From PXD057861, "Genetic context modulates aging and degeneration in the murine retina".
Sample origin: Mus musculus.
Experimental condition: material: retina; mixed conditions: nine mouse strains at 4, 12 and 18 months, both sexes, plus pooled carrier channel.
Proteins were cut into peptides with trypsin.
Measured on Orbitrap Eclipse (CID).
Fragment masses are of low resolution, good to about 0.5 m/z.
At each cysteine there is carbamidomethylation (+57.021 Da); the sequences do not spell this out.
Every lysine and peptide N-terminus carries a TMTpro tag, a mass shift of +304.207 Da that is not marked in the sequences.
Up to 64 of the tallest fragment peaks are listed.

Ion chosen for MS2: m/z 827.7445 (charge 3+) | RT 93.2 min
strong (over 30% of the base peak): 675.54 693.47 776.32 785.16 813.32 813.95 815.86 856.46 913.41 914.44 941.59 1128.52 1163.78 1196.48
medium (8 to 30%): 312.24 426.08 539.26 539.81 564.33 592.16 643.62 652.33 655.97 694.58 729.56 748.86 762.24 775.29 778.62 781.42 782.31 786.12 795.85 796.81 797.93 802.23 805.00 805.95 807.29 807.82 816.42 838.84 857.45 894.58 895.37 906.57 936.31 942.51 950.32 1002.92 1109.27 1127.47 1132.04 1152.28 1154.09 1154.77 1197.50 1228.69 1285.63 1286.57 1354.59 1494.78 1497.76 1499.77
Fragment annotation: y2 (312.24), y3 (426.08), y4 (539.26), a3 or y8^2 (564.33), b3 (592.16), y10^2 (643.62), y5 (652.33), b4-18 (675.54), b4 (693.47), b4 M+1 (694.58), y6 (781.42), y6 M+1 (782.31), y13^2 (785.16), y14^2 (813.32), b5 (856.46), b5 M+1 (857.45), b14-18^2 (906.57), b6 (913.41), b6 M+1 (914.44), y7 (941.59), y7 M+1 (942.51), y8 (1127.47), b18^2 (1154.09), b9 (1196.48), b9 M+1 (1197.50), y9 (1228.69), y10 (1285.63), y10 M+1 (1286.57), b11 (1354.59)
Matches:
* SSLTYGPGEGTWCELLNHR, probability 99%
PTMs: only the fixed ones; Elemental formula: C102[13C]7H166N28[15N]2O34S; Calculated mass: 2480.2079 Da; Share of listed intensity explained: 56%; Backbone bonds with an ion: 14 of 18; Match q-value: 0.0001; Neutral mass: 2480.212 Da; Residues the ladder does not order: S1-L3, P7-E9